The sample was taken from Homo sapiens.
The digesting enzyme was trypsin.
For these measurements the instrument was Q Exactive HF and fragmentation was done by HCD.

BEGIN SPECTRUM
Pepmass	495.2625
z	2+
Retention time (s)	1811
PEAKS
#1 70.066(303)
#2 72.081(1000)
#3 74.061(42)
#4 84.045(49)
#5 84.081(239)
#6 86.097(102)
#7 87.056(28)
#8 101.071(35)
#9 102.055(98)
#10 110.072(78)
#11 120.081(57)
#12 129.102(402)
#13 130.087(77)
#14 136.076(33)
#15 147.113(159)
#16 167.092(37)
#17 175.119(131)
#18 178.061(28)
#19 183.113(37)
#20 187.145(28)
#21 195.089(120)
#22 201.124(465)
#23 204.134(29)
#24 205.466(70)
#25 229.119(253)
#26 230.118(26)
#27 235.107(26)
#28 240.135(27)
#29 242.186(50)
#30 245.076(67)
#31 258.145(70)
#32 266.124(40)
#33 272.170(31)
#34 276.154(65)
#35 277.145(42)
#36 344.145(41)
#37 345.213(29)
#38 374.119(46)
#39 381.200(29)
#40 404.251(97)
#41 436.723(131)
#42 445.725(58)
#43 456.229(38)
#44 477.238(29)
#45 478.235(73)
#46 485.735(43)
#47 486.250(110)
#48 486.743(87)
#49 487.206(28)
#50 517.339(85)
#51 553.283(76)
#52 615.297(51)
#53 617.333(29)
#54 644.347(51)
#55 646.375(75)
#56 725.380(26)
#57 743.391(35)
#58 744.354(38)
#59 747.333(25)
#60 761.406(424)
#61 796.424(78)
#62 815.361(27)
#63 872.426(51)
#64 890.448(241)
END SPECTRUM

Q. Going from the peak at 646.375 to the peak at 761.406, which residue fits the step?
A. Difference 115.031, in line with aspartate (D) (residue mass 115.027).

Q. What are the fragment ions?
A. y(1) = 147.113 | y(2) = 276.154 | y(3) = 404.251 | y(4) = 517.339 | y(5) = 646.375 | y(6) = 761.406 | y(7) = 890.448 | y(7)++ = 445.725 | b(2) = 229.119 | b(3) = 344.145 | y(1)-H2O = 129.102 | y(1)-NH3 = 130.087 | y(2)-H2O = 258.145 | y(6)-H2O = 743.391 | y(7)-H2O++ = 436.723 | a(2) = 201.124 | precursor-NH3++ = 486.743 | int LK = 242.186 | int ED = 245.076 | int EDE = 374.119 | int EDEL = 487.206 | immonium V = 72.081 | immonium E-H2O = 84.045 | immonium K-NH3 = 84.081 | immonium L/I = 86.097 | immonium E = 102.055

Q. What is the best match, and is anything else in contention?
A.
  VEDELKEK, probability 0.99

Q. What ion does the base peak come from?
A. m/z: 72.081 | Ion: immonium V | Description: the immonium ion of valine